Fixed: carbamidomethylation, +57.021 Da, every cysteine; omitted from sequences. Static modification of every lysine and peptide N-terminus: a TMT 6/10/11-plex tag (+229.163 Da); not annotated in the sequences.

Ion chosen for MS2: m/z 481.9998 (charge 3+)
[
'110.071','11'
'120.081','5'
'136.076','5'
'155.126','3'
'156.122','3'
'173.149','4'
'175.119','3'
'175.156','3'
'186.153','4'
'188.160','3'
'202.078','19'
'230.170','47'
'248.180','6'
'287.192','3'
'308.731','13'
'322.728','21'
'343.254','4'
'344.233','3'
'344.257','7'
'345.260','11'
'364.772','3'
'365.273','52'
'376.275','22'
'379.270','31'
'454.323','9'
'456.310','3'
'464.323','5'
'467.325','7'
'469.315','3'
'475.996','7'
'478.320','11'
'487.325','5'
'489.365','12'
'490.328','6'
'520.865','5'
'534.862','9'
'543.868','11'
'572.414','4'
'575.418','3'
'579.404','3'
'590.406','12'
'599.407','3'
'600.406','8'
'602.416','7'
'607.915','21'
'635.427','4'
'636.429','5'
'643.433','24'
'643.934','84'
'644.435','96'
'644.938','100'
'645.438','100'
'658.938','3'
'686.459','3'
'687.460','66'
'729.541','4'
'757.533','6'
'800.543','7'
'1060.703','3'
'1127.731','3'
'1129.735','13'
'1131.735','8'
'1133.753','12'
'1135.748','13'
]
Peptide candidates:
#1 GKIPTLK | firm
Modifications: only the fixed ones
Formula: C59[13C]12H125N12[15N]3O15
Monoisotopic mass: 1442.9793 Da
Mass error: -1.2 ppm
Cleavages seen: 6 of 6
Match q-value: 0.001
From protein: Cupin domain-containing protein (EU348_17880, A0A411DU64)
Position in protein: 40-46
Labelled peaks:
[
'110.071','11' <?>
'120.081','5' <?>
'136.076','5' <?>
'155.126','3' <?>
'156.122','3' <?>
'173.149','4' <?>
'175.119','3' <?>
'175.156','3' <?>
'186.153','4' <?>
'188.160','3' <?>
'202.078','19' <?>
'230.170','47' <whole tag>
'248.180','6' <?>
'287.192','3' <b1>
'308.731','13' <?>
'322.728','21' <b2++>
'343.254','4' <?>
'344.233','3' <y4++>
'344.257','7' <?>
'345.260','11' <?>
'364.772','3' <?>
'365.273','52' <?>
'376.275','22' <y1>
'379.270','31' <b3++>
'454.323','9' <?>
'456.310','3' <?>
'464.323','5' <?>
'467.325','7' <?>
'469.315','3' <b5-H2O++>
'475.996','7' <prec-H2O+++>
'478.320','11' <b5++>
'487.325','5' <?>
'489.365','12' <y2>
'490.328','6' <?>
'520.865','5' <?>
'534.862','9' <b6++>
'543.868','11' <?>
'572.414','4' <?>
'575.418','3' <?>
'579.404','3' <y6++>
'590.406','12' <y3>
'599.407','3' <?>
'600.406','8' <?>
'602.416','7' <?>
'607.915','21' <?>
'635.427','4' <?>
'636.429','5' <?>
'643.433','24' <?>
'643.934','84' <?>
'644.435','96' <?>
'644.938','100' <?>
'645.438','100' <?>
'658.938','3' <?>
'686.459','3' <?>
'687.460','66' <y4>
'729.541','4' <a3>
'757.533','6' <b3>
'800.543','7' <y5>
'1060.703','3' <?>
'1127.731','3' <?>
'1129.735','13' <?>
'1131.735','8' <?>
'1133.753','12' <?>
'1135.748','13' <?>
]

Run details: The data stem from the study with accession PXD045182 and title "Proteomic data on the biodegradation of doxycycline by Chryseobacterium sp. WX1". Organism of origin: Chryseobacterium sp. P567. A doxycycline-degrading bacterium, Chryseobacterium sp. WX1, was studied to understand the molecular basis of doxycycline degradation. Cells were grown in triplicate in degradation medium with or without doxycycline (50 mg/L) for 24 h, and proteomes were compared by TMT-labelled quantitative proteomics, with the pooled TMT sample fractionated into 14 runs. Sample conditions: strain: WX1; material: cells; time: 24 h; medium: doxycycline degradation medium. Peptides were generated by digestion with trypsin. These are HCD spectra acquired on Orbitrap Exploris 480.